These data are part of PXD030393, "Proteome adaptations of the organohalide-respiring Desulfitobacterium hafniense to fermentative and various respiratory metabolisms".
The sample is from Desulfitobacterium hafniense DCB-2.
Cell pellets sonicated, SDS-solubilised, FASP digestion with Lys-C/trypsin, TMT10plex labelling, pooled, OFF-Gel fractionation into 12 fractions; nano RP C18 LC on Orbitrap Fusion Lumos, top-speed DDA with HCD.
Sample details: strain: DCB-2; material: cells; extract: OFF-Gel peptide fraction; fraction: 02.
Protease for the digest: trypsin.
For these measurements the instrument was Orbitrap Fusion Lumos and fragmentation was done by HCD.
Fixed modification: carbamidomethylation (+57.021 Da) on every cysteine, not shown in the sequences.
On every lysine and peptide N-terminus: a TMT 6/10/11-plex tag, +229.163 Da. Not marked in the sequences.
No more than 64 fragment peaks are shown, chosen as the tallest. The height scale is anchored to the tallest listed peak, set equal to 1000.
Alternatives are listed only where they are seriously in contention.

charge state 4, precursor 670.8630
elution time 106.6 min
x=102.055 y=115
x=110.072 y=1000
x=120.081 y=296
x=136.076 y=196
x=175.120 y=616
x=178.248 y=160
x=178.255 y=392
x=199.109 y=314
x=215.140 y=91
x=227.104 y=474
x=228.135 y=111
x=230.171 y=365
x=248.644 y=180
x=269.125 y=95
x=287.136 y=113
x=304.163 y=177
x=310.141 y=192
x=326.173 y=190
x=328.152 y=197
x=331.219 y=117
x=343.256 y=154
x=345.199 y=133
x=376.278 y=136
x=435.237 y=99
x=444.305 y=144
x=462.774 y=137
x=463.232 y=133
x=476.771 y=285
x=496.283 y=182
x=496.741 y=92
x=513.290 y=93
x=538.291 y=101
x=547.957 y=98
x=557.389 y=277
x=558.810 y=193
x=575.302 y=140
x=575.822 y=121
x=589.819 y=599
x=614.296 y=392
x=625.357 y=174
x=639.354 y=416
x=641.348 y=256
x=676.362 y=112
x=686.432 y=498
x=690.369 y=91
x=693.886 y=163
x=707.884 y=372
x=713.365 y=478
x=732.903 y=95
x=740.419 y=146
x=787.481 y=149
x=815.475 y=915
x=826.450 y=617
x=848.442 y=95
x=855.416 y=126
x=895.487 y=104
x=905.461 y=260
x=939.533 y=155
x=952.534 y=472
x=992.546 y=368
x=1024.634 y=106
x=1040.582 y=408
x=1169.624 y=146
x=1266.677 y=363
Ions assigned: {"imm. E": 102.055, "imm. H": 110.072, "imm. F": 120.081, "imm. Y": 136.076, "y1": 175.120, "internal PE-CO": 199.109, "internal TI": 215.140, "internal PE": 227.104, "intact tag": 230.171, "y2-NH3": 287.136, "y2": 304.163, "internal PET-H2O": 310.141, "internal PEV": 326.173, "internal PET": 328.152, "b1": 331.219, "b2": 444.305, "internal HPEV": 463.232, "b6(2+)": 476.771, "b3": 557.389, "b8(2+)": 589.819, "y4": 614.296, "b9(2+)": 639.354, "b4": 686.432, "b10(2+)": 707.884, "y5": 713.365, "a5": 787.481, "b5": 815.475, "y6": 826.450, "y7": 939.533, "b6": 952.534, "y8": 1040.582, "y9": 1169.624, "y10": 1266.677}
Top hit: TILEEHPEVHPETILVYFER (firm)
Elemental formula: C121[13C]4H191N28[15N]O36
Precursor mass error: +4.4 ppm
Intensity explained: 71%
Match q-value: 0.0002
Protein's organism: Desulfitobacterium hafniense
Stretches of unproven order: P7-E8, Y17-F18